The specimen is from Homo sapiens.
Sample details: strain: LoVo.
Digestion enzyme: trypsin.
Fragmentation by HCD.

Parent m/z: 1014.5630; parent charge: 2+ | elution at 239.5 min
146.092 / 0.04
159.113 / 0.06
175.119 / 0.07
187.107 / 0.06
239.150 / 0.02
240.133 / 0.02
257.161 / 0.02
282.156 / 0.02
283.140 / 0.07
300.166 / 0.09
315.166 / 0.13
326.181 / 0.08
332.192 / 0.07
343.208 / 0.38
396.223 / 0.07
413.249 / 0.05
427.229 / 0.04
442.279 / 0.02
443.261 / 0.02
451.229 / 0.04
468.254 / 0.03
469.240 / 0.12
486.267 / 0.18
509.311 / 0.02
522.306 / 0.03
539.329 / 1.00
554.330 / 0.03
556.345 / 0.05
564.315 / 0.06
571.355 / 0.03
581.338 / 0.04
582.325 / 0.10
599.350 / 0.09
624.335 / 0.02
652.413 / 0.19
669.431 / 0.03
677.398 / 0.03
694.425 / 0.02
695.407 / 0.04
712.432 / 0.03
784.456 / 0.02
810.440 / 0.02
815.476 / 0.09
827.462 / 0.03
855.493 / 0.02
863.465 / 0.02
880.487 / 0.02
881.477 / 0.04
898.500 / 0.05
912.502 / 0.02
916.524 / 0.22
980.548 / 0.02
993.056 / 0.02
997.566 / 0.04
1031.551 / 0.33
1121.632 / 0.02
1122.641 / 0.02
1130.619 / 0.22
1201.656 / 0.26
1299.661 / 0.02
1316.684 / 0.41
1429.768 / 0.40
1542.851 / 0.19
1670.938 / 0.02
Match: (carb)-SVQKLLDAVDTYIPVPAR
Match confidence: uncertain
Other contenders: SVQK(carb)LLDAVDTYIPVPAR, uncertain
Too few site-determining ions to place the modification firmly.
Neutral mass: 2027.111 Da
Fragment annotation (first sequence): 539.329 y5; 1316.684 y12; 1429.768 y13; 343.208 y3; 1031.551 y9; 1201.656 y11; 1130.619 y10; 916.524 y8; 652.413 y6; 1542.851 y14; 486.267 b4; 469.240 b4-17; 582.325 b5-17; 599.350 b5; 815.476 y7; 326.181 y3-17; 175.119 y1; 898.500 b8; 881.477 b8-17; 695.407 b6-17; 581.338 b5-18; 997.566 b9; 712.432 b6; 522.306 y5-17; 827.462 b7; 571.355 a5; 468.254 b4-18; 880.487 b8-18; 980.548 b9-17; 1670.938 y15; 442.279 y4; 694.425 b6-18; 1299.661 y12-17; 257.161 int(QK); 810.440 b7-17